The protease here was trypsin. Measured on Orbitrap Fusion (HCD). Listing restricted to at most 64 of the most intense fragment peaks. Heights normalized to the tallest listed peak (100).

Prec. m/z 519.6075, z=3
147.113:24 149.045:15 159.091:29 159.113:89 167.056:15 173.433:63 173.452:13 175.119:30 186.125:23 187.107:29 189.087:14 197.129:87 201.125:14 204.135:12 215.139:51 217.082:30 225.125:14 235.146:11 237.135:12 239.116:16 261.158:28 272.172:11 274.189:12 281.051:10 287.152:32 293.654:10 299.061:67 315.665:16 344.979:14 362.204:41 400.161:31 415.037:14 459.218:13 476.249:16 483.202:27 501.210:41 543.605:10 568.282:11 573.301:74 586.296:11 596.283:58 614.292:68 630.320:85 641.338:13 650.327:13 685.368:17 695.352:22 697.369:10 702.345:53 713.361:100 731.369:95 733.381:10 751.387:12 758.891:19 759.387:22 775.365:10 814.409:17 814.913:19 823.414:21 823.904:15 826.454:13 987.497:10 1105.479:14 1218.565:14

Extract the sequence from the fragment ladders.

Given a precursor m/z of 519.6075 and a charge of 3+, the neutral mass equals 1555.801 Da.

Series: y; read from: C-terminus; start: water plus a proton (19.018):
y1 147.113: +128.095 = K
y2 204.135: +57.022 = G
y3 261.158: +57.023 = G
y4 362.204: +101.046 = T
y5 476.249: +114.045 = N
y6 573.301: +97.052 = P
y7 630.320: +57.019 = G
y8 731.369: +101.049 = T
Gap between the last y ion and the whole peptide (MH+): 825.44 = an unread stretch

b-ion series, N-terminus onward, starting at 1.007 (a proton):
b? 400.161: +399.154 = an unread stretch
b? 501.210: +101.049 = T
b? 614.292: +113.082 = L/I
b? 713.361: +99.069 = V
b? 826.454: +113.093 = L/I

Result: {399.154}TLVLTGPNTGGK, incomplete where a mass is shown. L = Leu or Ile.

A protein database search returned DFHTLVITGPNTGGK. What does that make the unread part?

399.154 Da is DFH, whose residues add up to 399.154.
Total: 1555.799 Da calculated, 1555.801 Da from the precursor.

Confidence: near certain, 99%
Peak identities: 713.361 b6+; 731.369 y8+; 197.129 internal TL-H2O; 630.320 y7+; 573.301 y6+; 614.292 b5+; 596.283 b5-H2O+; 215.139 internal TL; 362.204 y4+; 501.210 b4+; 287.152 y6++; 400.161 b3+; 187.107 y2-NH3+; 261.158 y3+; 483.202 b4-H2O+; 147.113 y1+; 186.125 y2-H2O+; 695.352 b6-H2O+; 685.368 a6+; 476.249 y5+; 239.116 internal HT; 315.665 y7++; 826.454 b7+; 459.218 y5-NH3+; 204.135 y2+; 586.296 a5+